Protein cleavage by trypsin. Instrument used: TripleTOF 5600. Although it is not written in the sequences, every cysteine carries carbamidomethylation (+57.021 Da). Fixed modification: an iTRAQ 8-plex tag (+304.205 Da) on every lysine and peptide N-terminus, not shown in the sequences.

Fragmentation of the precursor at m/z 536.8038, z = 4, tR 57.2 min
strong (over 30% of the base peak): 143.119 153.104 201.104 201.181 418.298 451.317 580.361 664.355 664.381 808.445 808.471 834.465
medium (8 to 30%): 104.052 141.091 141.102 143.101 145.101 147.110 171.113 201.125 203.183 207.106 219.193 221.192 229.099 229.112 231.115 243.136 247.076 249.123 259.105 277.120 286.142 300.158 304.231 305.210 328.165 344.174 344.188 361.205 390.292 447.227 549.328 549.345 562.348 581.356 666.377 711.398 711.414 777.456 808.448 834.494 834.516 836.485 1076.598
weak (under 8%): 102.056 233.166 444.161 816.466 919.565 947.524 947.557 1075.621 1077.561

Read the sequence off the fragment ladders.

With m/z 536.8038 and charge 4+, the precursor has a neutral mass of 2143.186 Da.

y series, read from the C-terminus, starting from water plus a proton (19.018):
y1 451.317: +432.299 = K(+304.21)
y2 580.361: +129.044 = E
y3 711.398: +131.037 = M
y4 808.448: +97.050 = P
Final y -> MH+: 1335.75 = residues not identified by this step

Here is the b series, read from the N-terminus and starting from a proton (1.007):
b1 418.298: +417.291 = L/I with the terminal +304.21
b2 549.345: +131.047 = M
b3 664.355: +115.010 = D
b4 777.456: +113.101 = L/I
b5 834.465: +57.009 = G
b6 947.557: +113.092 = L/I
b7 1076.598: +129.041 = E

Given the precursor mass, the b ion at 1076.598 and the y ion at 808.448 break bonds that are 260.15 apart: tentatively F + L/I, order unknown

Together the steps give LMDLGLE{260.15}PMEK, with each open stretch written as its mass. Any L could be I.

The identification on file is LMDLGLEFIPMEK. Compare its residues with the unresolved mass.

260.15: FI, 260.152 by calculation
The whole peptide comes to 2143.188 Da, against 2143.186 measured.

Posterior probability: 99%
Fragment ions: y1 451.317 | y2 580.361 | y3 711.398 | y4 808.448 | b1 418.298 | b2 549.345 | b3 664.355 | b4 777.456 | b5 834.465 | b6 947.557 | b7 1076.598 | y2-H2O 562.348 | b5-H2O 816.466 | a6 919.565 | internal-DLG 286.142 | internal-GLE 300.158 | internal-GLEF 447.227 | E immonium 102.056 | M immonium 104.052